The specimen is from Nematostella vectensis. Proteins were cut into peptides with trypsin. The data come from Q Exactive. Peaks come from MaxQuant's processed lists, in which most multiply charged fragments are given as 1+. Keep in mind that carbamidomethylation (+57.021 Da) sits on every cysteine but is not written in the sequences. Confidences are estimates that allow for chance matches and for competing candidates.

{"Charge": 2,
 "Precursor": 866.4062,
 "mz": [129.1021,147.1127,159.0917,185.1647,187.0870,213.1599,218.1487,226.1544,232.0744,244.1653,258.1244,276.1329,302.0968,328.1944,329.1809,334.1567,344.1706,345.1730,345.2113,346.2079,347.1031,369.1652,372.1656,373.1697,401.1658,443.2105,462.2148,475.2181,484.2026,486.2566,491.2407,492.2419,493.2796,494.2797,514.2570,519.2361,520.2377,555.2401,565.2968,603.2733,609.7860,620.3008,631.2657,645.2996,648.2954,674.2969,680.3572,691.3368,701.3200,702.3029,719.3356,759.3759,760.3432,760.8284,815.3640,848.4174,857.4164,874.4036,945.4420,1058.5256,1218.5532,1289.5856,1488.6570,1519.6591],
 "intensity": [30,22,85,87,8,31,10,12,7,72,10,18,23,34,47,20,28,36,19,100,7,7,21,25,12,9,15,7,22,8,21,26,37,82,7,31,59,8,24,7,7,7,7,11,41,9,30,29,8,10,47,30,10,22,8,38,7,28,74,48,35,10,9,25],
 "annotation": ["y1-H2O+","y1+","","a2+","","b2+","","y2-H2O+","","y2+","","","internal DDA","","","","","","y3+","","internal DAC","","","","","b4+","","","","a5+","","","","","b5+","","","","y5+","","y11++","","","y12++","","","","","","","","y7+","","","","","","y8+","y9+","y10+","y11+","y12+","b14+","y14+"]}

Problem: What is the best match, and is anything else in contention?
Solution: VIDDACLADGHGYTPK, 0.99

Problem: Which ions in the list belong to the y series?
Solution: y1, y2, y3, y5, y7, y8, y9, y10, y11, y12 and y14.

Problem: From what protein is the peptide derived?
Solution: Proteasome subunit beta (NEMVEDRAFT_v1g167347, A7S7D6), residues 114 to 129.